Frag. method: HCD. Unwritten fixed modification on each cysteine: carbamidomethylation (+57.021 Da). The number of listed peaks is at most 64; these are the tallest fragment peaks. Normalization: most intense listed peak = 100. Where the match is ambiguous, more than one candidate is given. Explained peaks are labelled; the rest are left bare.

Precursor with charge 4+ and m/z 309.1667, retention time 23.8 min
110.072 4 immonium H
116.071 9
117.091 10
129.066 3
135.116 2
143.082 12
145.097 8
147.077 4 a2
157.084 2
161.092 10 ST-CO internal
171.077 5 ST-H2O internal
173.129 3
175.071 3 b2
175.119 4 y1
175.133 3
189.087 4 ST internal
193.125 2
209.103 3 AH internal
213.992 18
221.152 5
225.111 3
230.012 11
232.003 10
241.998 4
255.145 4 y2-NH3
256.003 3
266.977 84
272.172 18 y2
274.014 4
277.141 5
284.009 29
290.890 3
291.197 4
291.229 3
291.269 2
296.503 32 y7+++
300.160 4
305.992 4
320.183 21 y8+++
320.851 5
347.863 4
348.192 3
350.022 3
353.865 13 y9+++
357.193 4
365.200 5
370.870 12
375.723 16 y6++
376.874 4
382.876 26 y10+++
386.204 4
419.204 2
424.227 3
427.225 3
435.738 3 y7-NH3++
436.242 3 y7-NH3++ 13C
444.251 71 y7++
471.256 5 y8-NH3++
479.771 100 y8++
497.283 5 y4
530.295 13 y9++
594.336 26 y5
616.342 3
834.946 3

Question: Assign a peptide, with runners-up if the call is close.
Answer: SSTAHRPPQPR (99%)

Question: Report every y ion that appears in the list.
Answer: y1, y2, y4, y5, y6, y7, y8, y9 and y10.

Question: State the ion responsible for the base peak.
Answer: At m/z 479.771 the ion is y8++, which denotes the last 8 residues (AHRPPQPR), charge 2+.

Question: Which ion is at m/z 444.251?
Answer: Ion: y7++. m/z: 444.251. Corresponds to the last 7 residues (HRPPQPR), charge 2+.